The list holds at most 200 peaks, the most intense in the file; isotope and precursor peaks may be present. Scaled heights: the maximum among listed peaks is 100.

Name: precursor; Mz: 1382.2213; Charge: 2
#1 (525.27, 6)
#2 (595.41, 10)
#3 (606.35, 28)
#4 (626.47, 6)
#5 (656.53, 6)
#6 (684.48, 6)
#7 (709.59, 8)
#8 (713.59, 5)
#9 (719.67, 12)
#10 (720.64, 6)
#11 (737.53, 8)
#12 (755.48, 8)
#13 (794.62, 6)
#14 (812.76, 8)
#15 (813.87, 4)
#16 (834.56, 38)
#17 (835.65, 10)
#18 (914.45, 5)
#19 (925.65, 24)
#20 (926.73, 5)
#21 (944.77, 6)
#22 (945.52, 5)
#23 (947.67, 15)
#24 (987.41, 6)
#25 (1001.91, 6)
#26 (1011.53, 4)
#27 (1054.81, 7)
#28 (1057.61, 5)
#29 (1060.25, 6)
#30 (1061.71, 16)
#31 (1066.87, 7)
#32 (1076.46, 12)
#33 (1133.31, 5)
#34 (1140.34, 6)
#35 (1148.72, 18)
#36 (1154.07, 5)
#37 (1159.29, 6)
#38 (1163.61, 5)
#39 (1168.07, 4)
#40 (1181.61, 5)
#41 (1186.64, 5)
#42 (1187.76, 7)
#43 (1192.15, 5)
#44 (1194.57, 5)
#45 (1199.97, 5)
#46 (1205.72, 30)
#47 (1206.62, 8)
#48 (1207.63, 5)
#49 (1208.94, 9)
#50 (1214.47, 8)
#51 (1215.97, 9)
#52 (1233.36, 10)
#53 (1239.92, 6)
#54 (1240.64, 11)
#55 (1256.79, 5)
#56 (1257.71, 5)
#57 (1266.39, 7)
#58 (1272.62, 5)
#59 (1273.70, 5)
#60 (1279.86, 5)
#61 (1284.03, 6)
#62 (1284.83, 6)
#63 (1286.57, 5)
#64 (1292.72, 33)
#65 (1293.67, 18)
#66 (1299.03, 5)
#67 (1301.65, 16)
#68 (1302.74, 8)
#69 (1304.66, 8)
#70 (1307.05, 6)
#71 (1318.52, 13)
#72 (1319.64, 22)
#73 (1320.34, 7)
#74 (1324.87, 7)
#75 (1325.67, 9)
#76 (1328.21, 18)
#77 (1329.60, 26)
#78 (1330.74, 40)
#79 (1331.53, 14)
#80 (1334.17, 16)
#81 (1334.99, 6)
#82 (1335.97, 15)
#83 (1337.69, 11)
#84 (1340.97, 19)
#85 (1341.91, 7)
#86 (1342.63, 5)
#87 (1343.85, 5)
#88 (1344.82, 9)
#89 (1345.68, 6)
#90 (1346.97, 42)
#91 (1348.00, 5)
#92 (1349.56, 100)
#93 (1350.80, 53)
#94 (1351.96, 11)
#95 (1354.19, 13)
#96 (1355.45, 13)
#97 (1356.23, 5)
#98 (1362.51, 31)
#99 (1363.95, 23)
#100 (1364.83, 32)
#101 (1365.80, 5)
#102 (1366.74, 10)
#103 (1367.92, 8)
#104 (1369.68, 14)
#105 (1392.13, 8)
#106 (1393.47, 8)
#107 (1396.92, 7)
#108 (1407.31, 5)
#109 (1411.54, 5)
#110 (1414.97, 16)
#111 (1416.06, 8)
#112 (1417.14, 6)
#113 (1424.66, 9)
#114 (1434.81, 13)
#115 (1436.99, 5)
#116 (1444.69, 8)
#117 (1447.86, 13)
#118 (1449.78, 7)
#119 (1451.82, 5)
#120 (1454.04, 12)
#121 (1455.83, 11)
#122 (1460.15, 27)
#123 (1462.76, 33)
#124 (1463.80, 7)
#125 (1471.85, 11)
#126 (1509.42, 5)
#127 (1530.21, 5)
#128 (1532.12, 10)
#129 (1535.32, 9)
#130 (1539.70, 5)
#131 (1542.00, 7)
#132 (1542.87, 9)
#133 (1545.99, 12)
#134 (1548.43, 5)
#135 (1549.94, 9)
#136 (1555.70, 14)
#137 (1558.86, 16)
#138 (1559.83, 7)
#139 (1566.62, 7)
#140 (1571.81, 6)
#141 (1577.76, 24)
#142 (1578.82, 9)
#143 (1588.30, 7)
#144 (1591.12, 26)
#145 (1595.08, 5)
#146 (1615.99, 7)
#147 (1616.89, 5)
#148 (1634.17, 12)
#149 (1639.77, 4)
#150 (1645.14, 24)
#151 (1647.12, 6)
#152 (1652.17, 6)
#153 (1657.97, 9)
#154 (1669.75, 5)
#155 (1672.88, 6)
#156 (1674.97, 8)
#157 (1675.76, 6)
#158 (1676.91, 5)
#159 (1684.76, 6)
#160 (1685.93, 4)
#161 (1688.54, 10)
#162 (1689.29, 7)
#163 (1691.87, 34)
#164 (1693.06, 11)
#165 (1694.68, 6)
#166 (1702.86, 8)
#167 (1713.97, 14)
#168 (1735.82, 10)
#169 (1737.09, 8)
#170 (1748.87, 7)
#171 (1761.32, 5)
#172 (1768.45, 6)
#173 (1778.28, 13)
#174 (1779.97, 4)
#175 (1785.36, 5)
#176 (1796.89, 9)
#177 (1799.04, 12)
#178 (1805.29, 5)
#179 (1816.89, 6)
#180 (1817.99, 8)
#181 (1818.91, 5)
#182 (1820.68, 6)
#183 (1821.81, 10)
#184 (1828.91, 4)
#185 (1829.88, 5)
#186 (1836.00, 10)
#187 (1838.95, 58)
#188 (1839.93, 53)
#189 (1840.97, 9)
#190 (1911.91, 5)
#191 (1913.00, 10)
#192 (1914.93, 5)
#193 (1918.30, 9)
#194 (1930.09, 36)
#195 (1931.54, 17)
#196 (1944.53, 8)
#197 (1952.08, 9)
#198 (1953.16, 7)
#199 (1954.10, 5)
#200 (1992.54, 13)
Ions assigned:
y_5	606.35
y_6	719.67
y_7	834.56
y_8	947.67
y_9	1061.71
y_10	1148.72
y_11	1205.72
y_12	1292.72
y_13	1349.56
y_14	1462.76
y_15	1577.76
y_16	1691.87
y_17	1838.95
y_18	1952.08
y_26 2+	1325.67
b_7	684.48
b_8	755.48
b_10	925.65
b_12	1186.64
b_13	1301.65
b_14	1414.97
b_15	1471.85
b_16	1558.86
b_17	1615.99
b_18	1702.86
b_19	1816.89
b_20	1930.09
b_6-H2O	595.41
b_8-H2O	737.53
b_9-H2O	794.62
b_19-H2O	1799.04
b_20-NH3	1913.00
a_7	656.53
y_6 isotope	720.64
y_7 isotope	835.65
b_10 isotope	926.73
y_11 isotope	1206.62
y_12 isotope	1293.67
b_13 isotope	1302.74
b_14 isotope	1416.06
y_14 isotope	1463.80
y_15 isotope	1578.82
b_17 isotope	1616.89
y_16 isotope	1693.06
b_19 isotope	1817.99
y_17 isotope	1839.93
y_18 isotope	1953.16
Top candidate: LVSEAIAAGIFNDLGSGSNIDLC[+57.0215]VISK
How sure: near certain, 99%
Formula: C120H199N31O41S; Calculated monoisotopic mass: 2762.4160 Da; Precursor mass error: +4.3 ppm; Intensity explained: 37%; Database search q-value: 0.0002; Source protein: Proteasome subunit beta type-7 (Psmb7, P70195); Residues whose order the peaks leave open: V2-A7, C23-K27

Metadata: This one is from Mus musculus. Experimental condition: run type: fraction series; material: brain; extract: whole proteome, in-gel tryptic digest; fraction: 10. Digested with trypsin. The spectra come from LTQ Orbitrap, and fragmentation was by CID. Fragments were measured at unit resolution, so match them within 0.5 m/z.